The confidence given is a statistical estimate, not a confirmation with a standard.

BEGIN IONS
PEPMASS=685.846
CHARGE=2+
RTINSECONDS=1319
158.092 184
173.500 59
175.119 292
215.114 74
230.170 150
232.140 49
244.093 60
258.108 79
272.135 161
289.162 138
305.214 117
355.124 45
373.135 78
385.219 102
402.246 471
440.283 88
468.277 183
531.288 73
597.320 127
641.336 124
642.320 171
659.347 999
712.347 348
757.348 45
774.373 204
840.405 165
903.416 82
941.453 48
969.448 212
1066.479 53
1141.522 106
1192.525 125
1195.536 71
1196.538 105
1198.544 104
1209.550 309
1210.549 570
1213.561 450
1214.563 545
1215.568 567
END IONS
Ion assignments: 175.12 y1 +R | 232.14 y2 +G | 289.16 y3 +G | 402.25 y4 +L | 531.29 y5 +E | 659.35 y6 +Q | 774.37 y7 +D | 903.42 y8 +E | 468.28 b1 +(+304.21)-Y | 597.32 b2 +E | 712.35 b3 +D | 840.41 b4 +Q | 969.45 b5 +E | 158.09 y1-17 | 215.11 y2-17 | 272.14 y3-17 | 385.22 y4-17 | 641.34 y6-18 | 642.32 y6-17 | 757.35 y7-17 | 440.28 a1 | 941.45 a5 | 244.09 int DQ | 258.11 int QE | 355.12 int EDQ-18 | 373.14 int EDQ | 305.21 intact tag
First choice: (+304.21)-YEDQELGGR 99%
Modifications: a TMTpro tag on the N-terminus | Chemical formula: C52[13C]7H92N14[15N]2O21 | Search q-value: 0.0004 | Source protein: Tyrosine-protein kinase BAZ1B (Baz1b, A6J0E2) | Residues: 578-586 | Species: Rattus norvegicus | Measured neutral mass: 1369.677 Da | Stretches of unproven order: none

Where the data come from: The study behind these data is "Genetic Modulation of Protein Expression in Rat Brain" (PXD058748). The sample under study is from Rattus norvegicus. Sample details: material: whole brain. Digestion was done with trypsin. Mass spectrometer: Orbitrap Fusion. Fragmentation method: HCD.